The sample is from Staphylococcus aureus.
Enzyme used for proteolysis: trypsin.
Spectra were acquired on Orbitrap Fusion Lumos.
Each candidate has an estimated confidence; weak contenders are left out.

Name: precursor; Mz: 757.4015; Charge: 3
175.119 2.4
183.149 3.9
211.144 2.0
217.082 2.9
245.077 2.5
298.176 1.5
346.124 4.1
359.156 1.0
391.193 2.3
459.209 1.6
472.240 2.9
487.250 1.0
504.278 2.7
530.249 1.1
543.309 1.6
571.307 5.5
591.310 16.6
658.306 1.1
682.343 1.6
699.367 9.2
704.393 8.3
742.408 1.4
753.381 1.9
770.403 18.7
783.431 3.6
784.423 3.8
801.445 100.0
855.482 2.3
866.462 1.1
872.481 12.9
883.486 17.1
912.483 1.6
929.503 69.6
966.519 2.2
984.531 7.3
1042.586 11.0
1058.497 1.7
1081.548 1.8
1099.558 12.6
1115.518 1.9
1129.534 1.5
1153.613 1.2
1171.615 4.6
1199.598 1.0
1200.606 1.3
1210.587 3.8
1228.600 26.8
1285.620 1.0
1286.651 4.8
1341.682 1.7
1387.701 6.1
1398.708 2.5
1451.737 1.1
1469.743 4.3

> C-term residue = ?
R, arginine.

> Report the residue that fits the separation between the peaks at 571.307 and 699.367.
The observed gap, 128.060, agrees with the residue mass of glutamine (Q), 128.059.

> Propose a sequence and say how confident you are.
1. KDDIVQAITDELGAPLSLSER	99%

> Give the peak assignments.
{"y1": 175.119, "y3": 391.193, "y4": 504.278, "y5": 591.310, "y6": 704.393, "y7": 801.445, "y8": 872.481, "y9": 929.503, "y10": 1042.586, "y12": 1286.651, "y13": 1387.701, "b3": 359.156, "b4": 472.240, "b5": 571.307, "b6": 699.367, "b7": 770.403, "b8": 883.486, "b9": 984.531, "b10": 1099.558, "b11": 1228.600, "b12": 1341.682, "b13": 1398.708, "b14": 1469.743, "y4-NH3": 487.250, "y7-H2O": 783.431, "y7-NH3": 784.423, "y9-NH3": 912.483, "y11-H2O": 1153.613, "b6-NH3": 682.343, "b7-NH3": 753.381, "b8-NH3": 866.462, "b9-H2O": 966.519, "b10-H2O": 1081.548, "b11-H2O": 1210.587, "b14-H2O": 1451.737, "a5": 543.309, "a7": 742.408, "a11": 1200.606, "PL-CO internal": 183.149, "PL internal": 211.144, "TD internal": 217.082, "DE internal": 245.077, "PLS internal": 298.176, "TDE internal": 346.124, "ITDE internal": 459.209}

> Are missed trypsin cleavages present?
Cleavage was missed after K1, for a total of 1.

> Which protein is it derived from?
Putative aldehyde dehydrogenase (SAV2122, Q99SD6), residues 81 to 101.